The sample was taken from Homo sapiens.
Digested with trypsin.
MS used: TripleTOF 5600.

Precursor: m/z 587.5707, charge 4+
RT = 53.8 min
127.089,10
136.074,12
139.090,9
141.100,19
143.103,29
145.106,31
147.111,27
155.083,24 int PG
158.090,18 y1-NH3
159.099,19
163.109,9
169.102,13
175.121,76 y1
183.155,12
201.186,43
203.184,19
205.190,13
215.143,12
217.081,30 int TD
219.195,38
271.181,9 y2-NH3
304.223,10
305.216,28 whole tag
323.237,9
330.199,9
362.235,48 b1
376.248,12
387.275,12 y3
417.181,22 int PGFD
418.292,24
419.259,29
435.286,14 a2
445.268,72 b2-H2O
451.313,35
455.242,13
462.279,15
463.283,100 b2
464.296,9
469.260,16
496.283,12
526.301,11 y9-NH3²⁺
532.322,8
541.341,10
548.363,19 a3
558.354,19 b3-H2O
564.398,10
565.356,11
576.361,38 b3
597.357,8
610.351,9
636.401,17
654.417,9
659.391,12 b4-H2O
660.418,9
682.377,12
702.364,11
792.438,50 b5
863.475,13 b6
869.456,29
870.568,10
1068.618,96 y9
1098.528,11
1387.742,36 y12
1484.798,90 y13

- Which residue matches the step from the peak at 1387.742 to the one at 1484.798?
  The gap equals 97.056 and corresponds to proline (P), which has a residue mass of 97.053.

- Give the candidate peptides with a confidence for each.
  (+304.21)-GTITDAPGFDPLRDAEVLR
Estimated confidence: 0.99

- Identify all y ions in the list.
  y1, y3, y9, y12 and y13.

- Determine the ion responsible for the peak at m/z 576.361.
  m/z 576.361 represents b3, namely the first 3 residues (GTI), charge 1+.

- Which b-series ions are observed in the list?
  b1, b2, b3, b5 and b6.

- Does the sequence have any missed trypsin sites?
  No cut occurred after R13, so the count is 1.